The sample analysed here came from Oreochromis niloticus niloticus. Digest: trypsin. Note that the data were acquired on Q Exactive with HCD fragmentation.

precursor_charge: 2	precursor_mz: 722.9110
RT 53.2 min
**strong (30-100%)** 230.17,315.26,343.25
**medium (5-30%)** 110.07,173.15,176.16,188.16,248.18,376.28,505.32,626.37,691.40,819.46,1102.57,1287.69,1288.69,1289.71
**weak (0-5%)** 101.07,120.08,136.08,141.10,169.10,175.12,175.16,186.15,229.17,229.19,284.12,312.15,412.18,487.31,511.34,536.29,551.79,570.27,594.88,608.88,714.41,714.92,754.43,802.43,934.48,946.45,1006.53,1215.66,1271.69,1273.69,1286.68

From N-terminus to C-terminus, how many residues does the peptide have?
It contains 8 residues.

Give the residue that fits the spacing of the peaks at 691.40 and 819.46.
The interval measures 128.06 and matches glutamine (Q), residue mass 128.06.

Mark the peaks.
y1 +K(tmt) 376.28, y2 +E 505.32, y3 +W 691.40, y4 +Q 819.46, y5 +D 934.48, y7 +PA 1102.57, y7^2 551.79, b1 +(tmt)-L 343.25, b3 +PA 511.34, b4 +D 626.37, b5 +Q 754.43, y2-18 487.31, y4-17 802.43, a1 315.26, PA-28 internal 141.10, PA internal 169.10, PAD internal 284.12, PADQ internal 412.18, Q immonium 101.07, cleaved tag 230.17

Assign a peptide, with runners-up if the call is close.
(tmt)-LPADQWEK(tmt)
Certainty: very strong, 99%

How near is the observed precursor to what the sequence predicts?
Calculated m/z 722.9137 implies an error of -3.7 ppm.

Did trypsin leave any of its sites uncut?
No missed cleavages.

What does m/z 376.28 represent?
The ion observed at m/z 376.28 is y1. It represents the last residue (K), charge 1+.

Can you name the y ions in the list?
y1, y2, y3, y4, y5 and y7.